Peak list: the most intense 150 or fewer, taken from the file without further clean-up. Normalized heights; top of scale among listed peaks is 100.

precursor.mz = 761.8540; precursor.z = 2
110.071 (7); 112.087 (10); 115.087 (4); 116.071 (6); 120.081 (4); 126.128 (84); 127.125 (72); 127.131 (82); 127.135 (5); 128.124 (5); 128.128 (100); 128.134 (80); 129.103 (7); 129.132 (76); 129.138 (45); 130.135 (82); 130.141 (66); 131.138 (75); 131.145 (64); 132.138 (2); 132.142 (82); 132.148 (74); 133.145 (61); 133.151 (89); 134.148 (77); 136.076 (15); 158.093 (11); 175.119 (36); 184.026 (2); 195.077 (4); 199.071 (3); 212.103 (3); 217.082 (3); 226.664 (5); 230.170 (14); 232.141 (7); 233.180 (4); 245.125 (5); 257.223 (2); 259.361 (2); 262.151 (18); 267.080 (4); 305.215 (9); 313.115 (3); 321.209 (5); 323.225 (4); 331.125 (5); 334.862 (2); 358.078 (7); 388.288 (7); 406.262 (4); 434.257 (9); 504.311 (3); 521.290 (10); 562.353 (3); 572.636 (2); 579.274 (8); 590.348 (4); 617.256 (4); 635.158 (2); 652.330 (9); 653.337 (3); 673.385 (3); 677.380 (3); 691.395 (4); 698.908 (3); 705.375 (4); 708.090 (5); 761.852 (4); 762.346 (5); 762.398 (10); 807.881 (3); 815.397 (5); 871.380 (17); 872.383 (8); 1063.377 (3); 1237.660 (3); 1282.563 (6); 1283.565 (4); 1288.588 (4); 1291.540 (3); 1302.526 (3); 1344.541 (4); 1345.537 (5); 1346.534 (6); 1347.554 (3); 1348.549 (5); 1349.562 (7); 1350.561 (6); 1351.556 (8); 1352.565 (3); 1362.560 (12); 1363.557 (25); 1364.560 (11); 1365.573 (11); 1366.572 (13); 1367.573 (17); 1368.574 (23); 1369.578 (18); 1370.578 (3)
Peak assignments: 112.09 (immonium R-NH3), 126.13 (reporter ion), 127.13 (reporter ion), 127.13 (reporter ion), 127.14 (reporter ion), 128.12 (reporter ion), 128.13 (reporter ion), 128.13 (reporter ion), 129.13 (reporter ion), 129.14 (reporter ion), 130.14 (reporter ion), 130.14 (reporter ion), 131.14 (reporter ion), 131.15 (reporter ion), 132.14 (reporter ion), 132.14 (reporter ion), 132.15 (reporter ion), 133.15 (reporter ion), 133.15 (reporter ion), 134.15 (reporter ion), 136.08 (immonium Y), 158.09 (y1-NH3), 175.12 (y1), 245.13 (y2-NH3), 262.15 (y2), 305.22 (cleaved tag), 406.26 (b1), 579.27 (y5), 652.33 (b3), 653.34 (b3 M+1), 761.85 (precursor^2), 815.40 (b4), 871.38 (y7), 872.38 (y7 M+1)
Suggested sequence: [TMTpro]-TMDYETSESR
Certainty: 99%
Elemental formula: C56[13C]7H100N14[15N]2O25S | Theoretical neutral mass: 1521.6942 Da | Share of listed intensity explained: 78% | Bond coverage: 6 of 9 | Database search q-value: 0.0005 | Protein match: Disheveled-associated activator of morphogenesis 1 (DAAM1, Q9Y4D1) | Location: 167-176

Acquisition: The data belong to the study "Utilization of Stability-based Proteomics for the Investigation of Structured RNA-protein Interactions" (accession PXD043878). The sample was obtained from Homo sapiens. LNCaP nuclear lysates treated with RNA ligands; SPROX, TPP or triple helix pulldown; iFASP digestion, TMT 16-plex labelling, offline C18 cleanup; LC-MS/MS on Orbitrap Exploris 480. Sample details: strain: LNCaP; material: nuclear lysate. Cleavage enzyme: trypsin. Setup: Orbitrap Exploris 480, HCD.